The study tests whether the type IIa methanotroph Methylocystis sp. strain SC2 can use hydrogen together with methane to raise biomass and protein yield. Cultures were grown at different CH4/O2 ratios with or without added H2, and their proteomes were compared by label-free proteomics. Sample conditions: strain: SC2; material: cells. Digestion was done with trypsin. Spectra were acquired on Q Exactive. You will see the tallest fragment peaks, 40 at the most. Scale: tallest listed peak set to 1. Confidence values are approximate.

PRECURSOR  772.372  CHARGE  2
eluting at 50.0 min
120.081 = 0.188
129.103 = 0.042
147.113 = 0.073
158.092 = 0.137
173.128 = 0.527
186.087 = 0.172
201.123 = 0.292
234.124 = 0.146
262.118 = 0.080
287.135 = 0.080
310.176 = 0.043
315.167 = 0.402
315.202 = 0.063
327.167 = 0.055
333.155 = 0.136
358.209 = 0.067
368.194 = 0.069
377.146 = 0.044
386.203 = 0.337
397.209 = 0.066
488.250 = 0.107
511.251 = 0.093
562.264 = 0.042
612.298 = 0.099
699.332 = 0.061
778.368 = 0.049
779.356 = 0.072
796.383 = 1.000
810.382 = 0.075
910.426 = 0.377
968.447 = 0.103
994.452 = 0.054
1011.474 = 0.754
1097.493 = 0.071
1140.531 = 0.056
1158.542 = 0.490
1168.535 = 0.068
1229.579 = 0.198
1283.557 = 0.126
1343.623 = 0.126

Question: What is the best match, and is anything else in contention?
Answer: {"SLNAFTNPSTNSYK": "confident"}

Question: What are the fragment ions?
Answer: 796.383 y7; 1011.474 y9; 173.128 a2; 1158.542 y10; 315.167 b3; 910.426 y8; 386.203 b4; 201.123 b2; 1229.579 y11; 120.081 imm(F); 186.087 int(NA); 158.092 int(NA-CO); 333.155 int(NAF); 1343.623 y12; 612.298 y5; 511.251 y4; 147.113 y1; 779.356 y7-NH3; 368.194 b4-H2O; 358.209 a4; 397.209 y3; 699.332 y6; 1140.531 y10-H2O; 994.452 y9-NH3; 778.368 y7-H2O; 310.176 y2; 129.103 y1-H2O